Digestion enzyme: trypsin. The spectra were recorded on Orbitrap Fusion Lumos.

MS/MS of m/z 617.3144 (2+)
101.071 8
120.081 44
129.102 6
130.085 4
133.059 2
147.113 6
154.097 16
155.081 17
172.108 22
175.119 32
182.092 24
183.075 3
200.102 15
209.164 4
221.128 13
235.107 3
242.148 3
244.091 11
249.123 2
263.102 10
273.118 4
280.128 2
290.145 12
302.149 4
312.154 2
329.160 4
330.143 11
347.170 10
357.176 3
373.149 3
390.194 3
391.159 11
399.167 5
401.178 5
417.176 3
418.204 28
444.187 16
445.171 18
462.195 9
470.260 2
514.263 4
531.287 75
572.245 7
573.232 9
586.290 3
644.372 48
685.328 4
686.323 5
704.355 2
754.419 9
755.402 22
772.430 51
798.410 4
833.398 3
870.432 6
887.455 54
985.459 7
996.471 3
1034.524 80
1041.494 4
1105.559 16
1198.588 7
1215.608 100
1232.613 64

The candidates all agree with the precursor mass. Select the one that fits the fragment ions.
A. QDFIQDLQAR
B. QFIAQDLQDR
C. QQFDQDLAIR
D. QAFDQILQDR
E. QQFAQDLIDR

Candidate D. Matches among the b and y ions: 4 for A, 5 for B, 2 for C, 12 for D and 3 for E.

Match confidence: 99%
Assignments:
175.12,y1
290.15,y2
418.20,y3
531.29,y4
644.37,y5
772.43,y6
887.46,y7
1034.52,y8
1105.56,y9
200.10,b2
347.17,b3
462.20,b4
273.12,y2-NH3
401.18,y3-NH3
514.26,y4-NH3
754.42,y6-H2O
755.40,y6-NH3
870.43,y7-NH3
182.09,b2-H2O
183.08,b2-NH3
329.16,b3-H2O
330.14,b3-NH3
444.19,b4-H2O
445.17,b4-NH3
572.25,b5-H2O
573.23,b5-NH3
685.33,b6-H2O
798.41,b7-H2O
1041.49,b9-H2O
101.07,a1
172.11,a2
235.11,int(FD-CO)
242.15,int(QI)
244.09,int(DQ)
263.10,int(FD)
357.18,int(DQI)
391.16,int(FDQ)
470.26,int(DQIL)
120.08,imm. F